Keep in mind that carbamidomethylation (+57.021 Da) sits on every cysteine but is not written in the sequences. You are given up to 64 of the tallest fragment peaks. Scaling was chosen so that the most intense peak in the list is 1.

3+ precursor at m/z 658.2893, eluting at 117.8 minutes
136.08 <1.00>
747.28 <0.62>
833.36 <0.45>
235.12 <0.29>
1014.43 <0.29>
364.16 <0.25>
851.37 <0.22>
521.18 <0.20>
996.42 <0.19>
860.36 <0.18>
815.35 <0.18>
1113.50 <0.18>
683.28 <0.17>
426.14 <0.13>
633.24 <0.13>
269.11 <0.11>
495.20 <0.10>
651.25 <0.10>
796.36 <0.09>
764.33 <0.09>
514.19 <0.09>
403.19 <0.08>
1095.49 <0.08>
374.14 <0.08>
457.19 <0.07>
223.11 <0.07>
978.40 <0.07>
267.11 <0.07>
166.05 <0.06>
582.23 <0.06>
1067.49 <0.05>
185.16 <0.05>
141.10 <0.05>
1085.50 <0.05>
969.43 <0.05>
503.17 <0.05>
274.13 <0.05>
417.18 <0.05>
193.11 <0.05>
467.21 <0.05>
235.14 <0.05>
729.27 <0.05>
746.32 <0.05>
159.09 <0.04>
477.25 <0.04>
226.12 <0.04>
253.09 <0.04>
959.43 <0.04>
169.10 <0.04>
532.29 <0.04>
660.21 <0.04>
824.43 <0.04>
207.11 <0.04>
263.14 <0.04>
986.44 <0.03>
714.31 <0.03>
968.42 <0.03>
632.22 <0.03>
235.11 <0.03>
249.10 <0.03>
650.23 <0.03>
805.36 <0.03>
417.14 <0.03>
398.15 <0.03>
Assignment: HPWDDISYVLPEHMSM(ox)
Certainty: near certain, 98%
Modified residues: oxidation on M16; Chemical formula: C88H125N21O27S2; Calculated monoisotopic mass: 1971.8495 Da; Precursor error: -1.7 ppm; Matched intensity: 84%
Fragment ions: 166.05 (y1); 253.09 (y2); 521.18 (y4); 650.23 (y5); 747.28 (y6); 374.14 (y6 2+); 860.36 (y7); 959.43 (y8); 235.12 (b2); 651.25 (b5); 764.33 (b6); 851.37 (b7); 1014.43 (b8); 1113.50 (b9); 457.19 (y4-CH4SO); 503.17 (y4-H2O); 632.22 (y5-H2O); 683.28 (y6-CH4SO); 729.27 (y6-H2O); 796.36 (y7-CH4SO); 403.19 (b3-H2O); 633.24 (b5-H2O); 746.32 (b6-H2O); 833.36 (b7-H2O); 417.18 (b7-H2O 2+); 996.42 (b8-H2O); 1095.49 (b9-H2O); 986.44 (a8); 1085.50 (a9); 235.14 (internal-YV-CO); 249.10 (internal-EH-H2O); 263.14 (internal-YV); 267.11 (internal-EH); 269.11 (internal-HM); 364.16 (internal-PEH); 398.15 (internal-EHM); 417.14 (internal-WDD); 477.25 (internal-LPEH); 495.20 (internal-PEHM); 514.19 (internal-PWDD); 582.23 (internal-PEHMS); 714.31 (internal-PWDDIS); 136.08 (imm(Y)); 159.09 (imm(W))

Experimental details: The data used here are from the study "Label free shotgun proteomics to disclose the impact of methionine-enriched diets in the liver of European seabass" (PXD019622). The sample derives from Dicentrarchus labrax. The sample: material: liver; time: 85 days of feeding. The proteins were cleaved with trypsin. Acquired on Q Exactive.